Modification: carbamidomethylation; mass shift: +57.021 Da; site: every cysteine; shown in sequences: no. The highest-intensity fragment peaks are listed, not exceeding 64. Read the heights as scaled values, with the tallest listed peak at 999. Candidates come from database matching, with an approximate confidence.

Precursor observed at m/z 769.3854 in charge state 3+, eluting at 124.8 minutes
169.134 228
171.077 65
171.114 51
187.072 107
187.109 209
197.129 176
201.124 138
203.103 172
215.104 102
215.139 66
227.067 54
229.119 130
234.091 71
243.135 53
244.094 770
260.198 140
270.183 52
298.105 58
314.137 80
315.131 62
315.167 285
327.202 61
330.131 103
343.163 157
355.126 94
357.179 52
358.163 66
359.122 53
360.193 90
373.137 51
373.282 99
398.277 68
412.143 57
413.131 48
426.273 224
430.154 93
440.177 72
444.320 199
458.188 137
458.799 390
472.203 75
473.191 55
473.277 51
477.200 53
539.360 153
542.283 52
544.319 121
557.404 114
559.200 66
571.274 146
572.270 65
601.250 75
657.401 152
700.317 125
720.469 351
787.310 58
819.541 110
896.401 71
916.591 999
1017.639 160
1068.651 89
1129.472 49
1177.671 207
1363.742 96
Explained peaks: y2+ +LK = 260.198, y3+ +L = 373.282, y4+ +A = 444.320, y5+ +I = 557.404, y6+ +Y = 720.469, y7+ +V = 819.541, y8+ +P = 916.591, y8++ = 458.799, y9+ +T = 1017.639, y10+ +C = 1177.671, y12+ +GE = 1363.742, b3+ +GAD = 244.094, b4+ +V = 343.163, b5+ +D = 458.188, b6+ +L = 571.274, b7+ +E = 700.317, b11+ = 1129.472, b5-H2O+ = 440.177, a4+ = 315.167, int(PV-CO) = 169.134, int(AD) = 187.072, int(DV-CO) = 187.109, int(PV) = 197.129, int(DL-CO) = 201.124, int(DV) = 215.104, int(LE-CO) = 215.139, int(DL) = 229.119, int(LE) = 243.135, int(QGE) = 315.131, int(DVD) = 330.131, int(EDQ-H2O) = 355.126, int(DLE) = 358.163, int(PVY) = 360.193, int(EDQ) = 373.137, int(DLED) = 473.191, int(PVYI) = 473.277, int(PVYIA) = 544.319, int(PVYIAL) = 657.401
Proposed peptides:
1. GADVDLEDQGECTPVYIALLK (near certain, 99%)
Mods: only the fixed ones
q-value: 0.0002
Protein match: Myotrophin (NEMVEDRAFT_v1g242297, A7S233)
Residues: 57-77
Observed mass: 2305.134 Da
Order taken from the database: G1-D3, D8-Q9, G10-E11, L20-K21

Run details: The sample was sourced from Nematostella vectensis. Sample details: material: whole polyps (3 females pooled); strain: North Carolina population; treatment: control (20 °C, normal conditions). Proteins were proteolysed with trypsin. Instrument and fragmentation method: Q Exactive, HCD.